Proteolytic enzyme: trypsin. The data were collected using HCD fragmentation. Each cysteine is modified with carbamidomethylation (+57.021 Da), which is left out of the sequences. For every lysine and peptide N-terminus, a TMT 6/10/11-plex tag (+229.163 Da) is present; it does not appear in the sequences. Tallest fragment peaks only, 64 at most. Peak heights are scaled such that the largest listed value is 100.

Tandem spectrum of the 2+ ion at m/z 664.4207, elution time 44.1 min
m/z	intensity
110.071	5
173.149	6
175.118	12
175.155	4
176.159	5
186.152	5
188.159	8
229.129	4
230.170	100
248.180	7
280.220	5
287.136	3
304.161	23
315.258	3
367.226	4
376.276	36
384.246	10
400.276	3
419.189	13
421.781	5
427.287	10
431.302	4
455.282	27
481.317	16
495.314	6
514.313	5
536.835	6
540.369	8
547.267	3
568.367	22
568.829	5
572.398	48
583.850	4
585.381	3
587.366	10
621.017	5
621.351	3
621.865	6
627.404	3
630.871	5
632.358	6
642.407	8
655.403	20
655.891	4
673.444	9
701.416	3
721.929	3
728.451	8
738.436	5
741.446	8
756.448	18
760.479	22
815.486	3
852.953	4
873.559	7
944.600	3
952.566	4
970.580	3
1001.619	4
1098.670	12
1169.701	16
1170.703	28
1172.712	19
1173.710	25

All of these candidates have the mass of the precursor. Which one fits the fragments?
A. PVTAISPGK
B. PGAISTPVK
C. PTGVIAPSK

B
b and y ions with a match: 3 for A, 13 for B and 3 for C.

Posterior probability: 99%
Marked peaks:
mz,ion
376.276,y1
572.398,y3
673.444,y4
760.479,y5
873.559,y6
944.600,y7
1001.619,y8
384.246,b2
455.282,b3
568.367,b4
655.403,b5
756.448,b6
952.566,b8
738.436,b6-H2O
427.287,a3
540.369,a4
627.404,a5
728.451,a6
230.170,tag ion